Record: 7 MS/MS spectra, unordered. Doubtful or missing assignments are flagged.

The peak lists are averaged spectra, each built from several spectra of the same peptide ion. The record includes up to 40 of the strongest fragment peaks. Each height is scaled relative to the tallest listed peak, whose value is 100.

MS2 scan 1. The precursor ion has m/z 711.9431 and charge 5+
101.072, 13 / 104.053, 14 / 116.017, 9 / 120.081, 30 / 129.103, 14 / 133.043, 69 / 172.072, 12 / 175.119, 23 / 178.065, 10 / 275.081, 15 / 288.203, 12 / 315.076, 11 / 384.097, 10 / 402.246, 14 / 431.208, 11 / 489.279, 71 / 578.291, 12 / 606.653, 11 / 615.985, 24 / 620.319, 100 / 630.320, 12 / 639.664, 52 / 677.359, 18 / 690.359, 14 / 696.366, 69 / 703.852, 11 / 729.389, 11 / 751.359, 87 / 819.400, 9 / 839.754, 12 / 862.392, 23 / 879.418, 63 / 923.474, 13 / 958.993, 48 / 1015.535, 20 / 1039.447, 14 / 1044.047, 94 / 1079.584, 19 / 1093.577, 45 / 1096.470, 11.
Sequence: VRDEFATFFHRPQTLALGVC(+57.02)NGC(+57.02)QMMSNLR (prob. 99%)
Formula: C152H239N47O44S4 | Matched intensity: 90%
Matched peaks: 175.119: y1+, 288.203: y2+, 402.246: y3+, 489.279: y4+, 620.319: y5+, 751.359: y6+, 879.418: y7+, 1039.447: y8+, 1096.470: y9+, 819.400: b7+, 703.852: b11++, 578.291: b14+++, 923.474: b15++, 615.985: b15+++, 958.993: b16++, 639.664: b16+++, 1015.535: b17++, 677.359: b17+++, 1044.047: b18++, 696.366: b18+++, 1093.577: b19++, 729.389: b19+++, 839.754: b22+++, 862.392: y7-NH3+, 431.208: y7-H2O++, 120.081: b2-NH3++, 172.072: int NG, 275.081: int C(+57.02)N, 101.072: imm. Q, 104.053: imm. M, 133.043: imm. C(cam)

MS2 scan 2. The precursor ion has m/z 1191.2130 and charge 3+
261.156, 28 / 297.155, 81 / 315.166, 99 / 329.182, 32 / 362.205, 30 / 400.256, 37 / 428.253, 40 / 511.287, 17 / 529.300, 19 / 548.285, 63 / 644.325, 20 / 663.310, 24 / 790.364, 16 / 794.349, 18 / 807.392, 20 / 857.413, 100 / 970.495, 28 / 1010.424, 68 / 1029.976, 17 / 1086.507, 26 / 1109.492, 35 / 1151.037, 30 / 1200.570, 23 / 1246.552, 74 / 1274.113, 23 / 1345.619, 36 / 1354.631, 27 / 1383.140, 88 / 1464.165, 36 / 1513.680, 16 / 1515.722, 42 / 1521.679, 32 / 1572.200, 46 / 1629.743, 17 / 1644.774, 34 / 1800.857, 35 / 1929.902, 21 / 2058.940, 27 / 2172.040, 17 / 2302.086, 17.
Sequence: VTN(+0.98)LTDYGC(+57.02)FVEIEEGVEGLVHVSEMDWTNK (prob. 99%)
Formula: C156H235N37O55S2 | Matched intensity: 56%
Matched peaks: 261.156: y2+, 362.205: y3+, 548.285: y4+, 663.310: y5+, 794.349: y6+, 1010.424: y8+, 1109.492: y9+, 1246.552: y10+, 1345.619: y11+, 1515.722: y13+, 1644.774: y14+, 1800.857: y16+, 1929.902: y17+, 2058.940: y18+, 1029.976: y18++, 2172.040: y19+, 1086.507: y19++, 1151.037: y20++, 1200.570: y21++, 1274.113: y22++, 1464.165: y25++, 1521.679: y26++, 1572.200: y27++, 1513.680: b13+, 790.364: b7-H2O+

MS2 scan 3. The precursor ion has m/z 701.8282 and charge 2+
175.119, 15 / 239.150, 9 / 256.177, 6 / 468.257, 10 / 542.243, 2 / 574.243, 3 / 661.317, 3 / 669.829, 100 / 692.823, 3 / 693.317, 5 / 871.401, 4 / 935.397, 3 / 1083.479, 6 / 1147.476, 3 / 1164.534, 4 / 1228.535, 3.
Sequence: VRPDM(+15.99)AQNNADR (prob. 90%)
Formula: C54H91N21O21S | Matched intensity: 98%
Matched peaks: 175.119: y1+, 935.397: y8+, 1147.476: y10+, 574.243: y10++, 256.177: b2+, 468.257: b4+, 1228.535: b11+, 871.401: y8-CH4SO+, 1083.479: y10-CH4SO+, 542.243: y10-CH4SO++, 239.150: b2-NH3+, 1164.534: b11-CH4SO+, 669.829: precursor-CH4SO++, 692.823: precursor-H2O++, 693.317: precursor-NH3++

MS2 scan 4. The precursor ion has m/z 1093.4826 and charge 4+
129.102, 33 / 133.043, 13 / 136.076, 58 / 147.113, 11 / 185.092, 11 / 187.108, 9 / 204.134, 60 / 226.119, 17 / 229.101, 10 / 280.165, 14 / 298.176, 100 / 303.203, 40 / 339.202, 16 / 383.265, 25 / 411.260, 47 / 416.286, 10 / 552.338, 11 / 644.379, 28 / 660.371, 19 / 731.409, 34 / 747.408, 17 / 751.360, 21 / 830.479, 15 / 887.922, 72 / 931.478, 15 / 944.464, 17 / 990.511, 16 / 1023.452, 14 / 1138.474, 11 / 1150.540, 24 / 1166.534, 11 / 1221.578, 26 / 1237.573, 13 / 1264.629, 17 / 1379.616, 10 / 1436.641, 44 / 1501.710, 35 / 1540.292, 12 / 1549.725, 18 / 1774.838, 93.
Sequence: VSIDTSSLQYENDDLM(+15.99)RPDFN(+0.98)N(+0.98)DDYAIAC(+57.02)C(+57.02)VSPMIVGK (prob. 30%) / VSIDTSSLQYEN(+0.98)DDLM(+15.99)RPDFN(+0.98)NDDYAIAC(+57.02)C(+57.02)VSPMIVGK (prob. 30%) / VSIDTSSLQYEN(+0.98)DDLM(+15.99)RPDFNN(+0.98)DDYAIAC(+57.02)C(+57.02)VSPMIVGK (prob. 30%)
The doubt is over which residue is modified.
Matched peaks (best match): 147.113: y1+, 204.134: y2+, 303.203: y3+, 416.286: y4+, 644.379: y6+, 731.409: y7+, 830.479: y8+, 990.511: y9+, 1150.540: y10+, 1221.578: y11+, 187.108: b2+, 931.478: b9+, 129.102: y1-H2O+, 133.043: imm. C(cam), 136.076: imm. Y

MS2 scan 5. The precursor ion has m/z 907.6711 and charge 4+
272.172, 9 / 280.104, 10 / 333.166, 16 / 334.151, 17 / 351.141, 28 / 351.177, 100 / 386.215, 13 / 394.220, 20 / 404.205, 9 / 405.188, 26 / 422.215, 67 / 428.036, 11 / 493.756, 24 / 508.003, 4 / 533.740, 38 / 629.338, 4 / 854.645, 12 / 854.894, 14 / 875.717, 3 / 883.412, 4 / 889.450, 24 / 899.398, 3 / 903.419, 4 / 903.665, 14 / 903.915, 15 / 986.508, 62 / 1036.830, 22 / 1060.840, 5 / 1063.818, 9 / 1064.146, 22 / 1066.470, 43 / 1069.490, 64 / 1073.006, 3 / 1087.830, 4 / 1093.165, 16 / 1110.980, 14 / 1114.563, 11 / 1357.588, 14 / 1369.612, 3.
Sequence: VNHAPANAQEHEAARPSPQH(+79.97)QYQPPYASAQPR (prob. 90%)
Formula: C153H228N51O51P | Matched intensity: 60%
Matched peaks: 272.172: y2+, 629.338: y6+, 889.450: y8+, 986.508: y9+, 493.756: y9++, 1114.563: y10+, 1069.490: y28+++, 1093.165: y29+++, 351.177: b3+, 422.215: b4+, 1369.612: b13+, 333.166: b3-H2O+, 334.151: b3-NH3+, 404.205: b4-H2O+, 405.188: b4-NH3+, 394.220: a4+

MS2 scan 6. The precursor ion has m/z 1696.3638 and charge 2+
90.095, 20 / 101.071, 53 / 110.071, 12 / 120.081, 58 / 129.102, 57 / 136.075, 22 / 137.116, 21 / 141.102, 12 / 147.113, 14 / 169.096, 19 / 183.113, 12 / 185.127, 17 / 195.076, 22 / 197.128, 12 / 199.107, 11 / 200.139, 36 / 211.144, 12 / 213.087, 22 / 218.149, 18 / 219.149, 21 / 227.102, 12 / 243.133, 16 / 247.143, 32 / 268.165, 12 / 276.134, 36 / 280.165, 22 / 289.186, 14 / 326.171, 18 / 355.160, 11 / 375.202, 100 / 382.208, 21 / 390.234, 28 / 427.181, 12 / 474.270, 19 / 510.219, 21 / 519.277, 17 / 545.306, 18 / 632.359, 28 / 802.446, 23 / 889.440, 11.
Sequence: VFQVAKENNFALPAVNC(+57.02)VGTDSIN(+0.98)AVLETAAK (prob. 40%) / VFQVAKEN(+0.98)NFALPAVNC(+57.02)VGTDSINAVLETAAK (prob. 20%) / VFQVAKENN(+0.98)FALPAVNC(+57.02)VGTDSINAVLETAAK (prob. 15%) / VFQVAKENNFALPAVN(+0.98)C(+57.02)VGTDSINAVLETAAK (prob. 10%)
The doubt is over which residue is modified.
Matched peaks (best match): 147.113: y1+, 218.149: y2+, 289.186: y3+, 390.234: y4+, 519.277: y5+, 632.359: y6+, 247.143: b2+, 375.202: b3+, 474.270: b4+, 545.306: b5+, 802.446: b7+, 129.102: y1-H2O+, 200.139: y2-H2O+, 219.149: a2+, 141.102: int PA-CO, 169.096: int PA, 185.127: int AL, 211.144: int LP, 243.133: int LE, 268.165: int PAV, 276.134: int FQ, 382.208: int PAVN, 101.071: imm. Q, 120.081: imm. F

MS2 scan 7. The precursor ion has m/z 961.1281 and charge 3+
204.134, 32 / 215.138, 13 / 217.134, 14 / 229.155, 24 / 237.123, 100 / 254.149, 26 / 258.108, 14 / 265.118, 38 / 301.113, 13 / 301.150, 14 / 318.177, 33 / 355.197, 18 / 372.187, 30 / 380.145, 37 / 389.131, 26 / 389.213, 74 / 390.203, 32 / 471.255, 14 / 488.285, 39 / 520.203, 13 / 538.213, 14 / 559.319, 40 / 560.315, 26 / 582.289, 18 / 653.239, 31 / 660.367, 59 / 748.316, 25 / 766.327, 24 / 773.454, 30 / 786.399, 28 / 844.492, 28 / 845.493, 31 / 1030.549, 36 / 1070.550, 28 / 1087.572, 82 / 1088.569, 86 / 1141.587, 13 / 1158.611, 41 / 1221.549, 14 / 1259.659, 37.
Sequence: TYDSADLN(+0.98)GGN(+0.98)LQTGLTAGGEALTAVANGK (prob. 98%)
Formula: C120H193N33O49 | Matched intensity: 83%
Matched peaks: 204.134: y2+, 318.177: y3+, 389.213: y4+, 488.285: y5+, 559.319: y6+, 660.367: y7+, 773.454: y8+, 844.492: y9+, 1030.549: y11+, 1087.572: y12+, 1158.611: y13+, 1259.659: y14+, 265.118: b2+, 380.145: b3+, 538.213: b5+, 653.239: b6+, 766.327: b7+, 301.150: y3-NH3+, 372.187: y4-NH3+, 471.255: y5-NH3+, 1070.550: y12-NH3+, 1141.587: y13-NH3+, 520.203: b5-H2O+, 748.316: b7-H2O+, 237.123: a2+, 215.138: int LT, 258.108: int GEA, 389.131: int DSAD, 560.315: y6+ iso1, 1088.569: y12+ iso1

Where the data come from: The material is from Escherichia coli. Fragmentation = HCD.